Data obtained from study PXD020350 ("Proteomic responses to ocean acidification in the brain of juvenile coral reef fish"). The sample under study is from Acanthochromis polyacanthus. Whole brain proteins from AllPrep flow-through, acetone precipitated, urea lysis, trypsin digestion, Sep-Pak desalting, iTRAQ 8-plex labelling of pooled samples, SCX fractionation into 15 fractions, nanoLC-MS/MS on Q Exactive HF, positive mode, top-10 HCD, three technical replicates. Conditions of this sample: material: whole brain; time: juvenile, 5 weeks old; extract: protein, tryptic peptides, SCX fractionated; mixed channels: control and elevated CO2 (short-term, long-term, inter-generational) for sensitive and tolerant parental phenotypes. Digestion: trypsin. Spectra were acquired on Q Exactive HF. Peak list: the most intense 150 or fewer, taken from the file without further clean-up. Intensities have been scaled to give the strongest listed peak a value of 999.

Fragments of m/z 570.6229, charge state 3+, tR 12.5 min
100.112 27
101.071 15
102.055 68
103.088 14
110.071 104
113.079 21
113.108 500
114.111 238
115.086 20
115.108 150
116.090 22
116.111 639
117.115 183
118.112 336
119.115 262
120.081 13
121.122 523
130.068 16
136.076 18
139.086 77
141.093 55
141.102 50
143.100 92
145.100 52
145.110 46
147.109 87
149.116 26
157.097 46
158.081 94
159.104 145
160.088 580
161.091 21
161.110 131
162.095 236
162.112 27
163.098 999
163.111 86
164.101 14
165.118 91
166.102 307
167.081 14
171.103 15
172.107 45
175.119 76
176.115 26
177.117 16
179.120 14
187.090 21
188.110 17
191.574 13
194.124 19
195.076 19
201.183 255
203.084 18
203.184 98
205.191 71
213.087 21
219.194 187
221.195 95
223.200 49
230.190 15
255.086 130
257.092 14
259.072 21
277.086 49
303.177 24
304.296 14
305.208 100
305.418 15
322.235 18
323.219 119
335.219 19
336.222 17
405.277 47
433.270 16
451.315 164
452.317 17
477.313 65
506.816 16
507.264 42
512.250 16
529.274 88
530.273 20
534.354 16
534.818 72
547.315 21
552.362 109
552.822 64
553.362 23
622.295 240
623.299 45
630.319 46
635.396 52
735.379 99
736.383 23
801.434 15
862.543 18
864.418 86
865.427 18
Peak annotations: y1 451.315, y2 552.362, b2 507.264, b3 622.295, b4 735.379, b5 864.418, y2-18 534.354, y3-64 635.396, imm E 102.055, cleaved tag 305.208, reporter ion 113.108, reporter ion 114.111, reporter ion 115.108, reporter ion 116.111, reporter ion 117.115, reporter ion 118.112, reporter ion 119.115, reporter ion 121.122, y1 iso1 452.317, y2 iso1 553.362, b3 iso1 623.299, b4 iso1 736.383, b5 iso1 865.427
Best candidate: (+304.21)-SDDIEM(+15.99)M(+15.99)TK(+304.21) (0.90)
PTMs: an iTRAQ 8-plex tag on the N-terminus, oxidation on M6, oxidation on M7 and an iTRAQ 8-plex tag on K9; Chemical formula: C56[13C]14H120N16[15N]2O26S2; Precursor mass error: -0.2 ppm